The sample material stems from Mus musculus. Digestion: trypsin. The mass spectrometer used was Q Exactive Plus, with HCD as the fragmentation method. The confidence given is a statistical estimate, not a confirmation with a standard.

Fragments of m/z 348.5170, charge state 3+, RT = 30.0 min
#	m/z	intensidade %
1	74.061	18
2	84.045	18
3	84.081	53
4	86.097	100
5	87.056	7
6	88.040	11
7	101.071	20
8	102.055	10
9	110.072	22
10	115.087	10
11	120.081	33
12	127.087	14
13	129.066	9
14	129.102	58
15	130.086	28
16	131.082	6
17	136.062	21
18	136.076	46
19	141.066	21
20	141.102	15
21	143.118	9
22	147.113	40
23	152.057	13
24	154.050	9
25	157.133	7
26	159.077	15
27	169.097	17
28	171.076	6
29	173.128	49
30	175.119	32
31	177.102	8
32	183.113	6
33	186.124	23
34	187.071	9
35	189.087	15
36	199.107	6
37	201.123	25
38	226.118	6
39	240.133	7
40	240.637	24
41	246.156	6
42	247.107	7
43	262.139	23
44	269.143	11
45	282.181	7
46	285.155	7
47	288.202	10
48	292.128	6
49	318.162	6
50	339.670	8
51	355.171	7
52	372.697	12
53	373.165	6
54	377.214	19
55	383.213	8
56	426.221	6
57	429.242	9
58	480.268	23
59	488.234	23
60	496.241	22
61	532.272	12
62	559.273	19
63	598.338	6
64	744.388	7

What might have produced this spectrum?
* ADIK(cam)APEDK (prob. 0.90)

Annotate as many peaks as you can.
74.061 is y1^2 | 84.045 is immonium E-H2O | 84.081 is immonium K-NH3 | 86.097 is immonium L/I | 88.040 is immonium D | 102.055 is immonium E | 129.102 is y1-H2O | 130.086 is y1-NH3 | 147.113 is y1 | 159.077 is a2 | 187.071 is b2 | 262.139 is y2 | 372.697 is y6^2 | 429.242 is y7^2 | 488.234 is y4 | 559.273 is y5 | 744.388 is y6

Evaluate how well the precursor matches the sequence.
Since the calculated m/z is 348.5171, the error works out to -0.3 ppm.